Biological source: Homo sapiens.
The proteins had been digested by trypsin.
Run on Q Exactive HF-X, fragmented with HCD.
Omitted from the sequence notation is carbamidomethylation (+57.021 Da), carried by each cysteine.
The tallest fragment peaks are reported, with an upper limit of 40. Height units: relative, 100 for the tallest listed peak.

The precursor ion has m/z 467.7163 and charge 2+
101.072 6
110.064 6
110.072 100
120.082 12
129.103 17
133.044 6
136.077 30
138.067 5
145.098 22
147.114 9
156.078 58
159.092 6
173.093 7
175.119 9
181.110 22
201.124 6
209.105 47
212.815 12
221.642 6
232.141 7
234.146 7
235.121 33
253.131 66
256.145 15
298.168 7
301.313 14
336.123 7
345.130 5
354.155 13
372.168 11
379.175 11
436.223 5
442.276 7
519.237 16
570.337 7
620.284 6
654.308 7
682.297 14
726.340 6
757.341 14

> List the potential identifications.
HAYFYPH
Posterior probability: 0.98

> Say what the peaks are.
H immonium (110.07), F immonium (120.08), Y immonium (136.08), y1-H2O (138.07), y1 (156.08), a2 (181.11), b2 (209.11), y2-H2O (235.12), y2 (253.13), b3-H2O (354.16), b3 (372.17), b4 (519.24), a5 (654.31), b5 (682.30)

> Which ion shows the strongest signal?
m/z 110.072 is assigned as H immonium, that is, the immonium ion of histidine.